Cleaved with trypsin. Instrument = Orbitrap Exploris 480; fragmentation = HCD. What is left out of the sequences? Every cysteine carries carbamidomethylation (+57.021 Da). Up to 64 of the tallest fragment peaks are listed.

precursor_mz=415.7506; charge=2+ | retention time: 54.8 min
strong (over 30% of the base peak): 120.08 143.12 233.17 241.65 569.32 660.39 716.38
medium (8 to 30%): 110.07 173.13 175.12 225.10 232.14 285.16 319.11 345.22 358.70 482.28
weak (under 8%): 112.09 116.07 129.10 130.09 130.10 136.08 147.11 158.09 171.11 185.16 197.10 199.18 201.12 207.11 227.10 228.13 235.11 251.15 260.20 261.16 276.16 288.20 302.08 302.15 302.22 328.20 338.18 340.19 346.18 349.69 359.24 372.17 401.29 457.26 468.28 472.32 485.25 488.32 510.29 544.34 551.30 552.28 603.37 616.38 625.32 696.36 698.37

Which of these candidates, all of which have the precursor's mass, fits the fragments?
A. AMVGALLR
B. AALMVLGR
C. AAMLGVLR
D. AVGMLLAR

Candidate D: AVGMLLAR. Matched b and y ions per candidate: 5 for A, 3 for B, 2 for C and 7 for D.

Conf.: confident, 99%
Ions assigned: 175.12 y1 | 359.24 y3 | 472.32 y4 | 603.37 y5 | 660.39 y6 | 171.11 b2 | 228.13 b3 | 158.09 y1-17 | 143.12 a2 | 112.09 imm(R-17)